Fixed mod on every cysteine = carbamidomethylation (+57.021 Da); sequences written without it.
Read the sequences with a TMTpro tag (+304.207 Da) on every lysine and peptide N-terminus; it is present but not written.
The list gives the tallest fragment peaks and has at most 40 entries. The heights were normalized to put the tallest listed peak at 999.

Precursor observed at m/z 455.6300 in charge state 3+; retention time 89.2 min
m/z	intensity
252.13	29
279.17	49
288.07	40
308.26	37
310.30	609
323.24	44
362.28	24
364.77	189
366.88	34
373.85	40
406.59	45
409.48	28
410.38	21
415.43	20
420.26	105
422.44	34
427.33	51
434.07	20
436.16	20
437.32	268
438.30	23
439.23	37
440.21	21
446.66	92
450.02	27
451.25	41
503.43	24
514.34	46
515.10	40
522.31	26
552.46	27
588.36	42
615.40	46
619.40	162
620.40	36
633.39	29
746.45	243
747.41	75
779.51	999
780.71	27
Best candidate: QISLPAK (strong) / TVLQAPK (very weak)
The fragments do not clearly separate these candidates.
Modified residues: only the fixed ones
Elemental formula: C50[13C]14H111N11[15N]4O16
Theoretical neutral mass: 1363.8684 Da
Error: -0.2 ppm
Intensity explained: 40%
Bonds covered: 4 of 6
Precursor neutral mass: 1363.868 Da
Residues the ladder does not order: Q1-S3
Interpreted peaks under the best match: {"310.30": "y3++", "746.45": "b4", "364.77": "b4-H2O++", "619.40": "y3", "747.41": "b4 M+1", "615.40": "b3-H2O", "451.25": "y1", "620.40": "y3 M+1", "366.88": "y4++", "633.39": "b3", "522.31": "y2"}

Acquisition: Material from Homo sapiens was analysed. Sample conditions: strain: HEK293; material: streptavidin pulldown of cell lysate; extract: biotinylated proteins (BASU proximity labelling, streptavidin enrichment); mixed conditions: ZIKV sfRNA-BoxB or control RNA motif, Zika virus or mock infection. The sample was digested using trypsin. Fragment spectra were generated by CID and measured on Q Exactive HF. Fragments were measured at unit resolution, so match them within 0.5 m/z.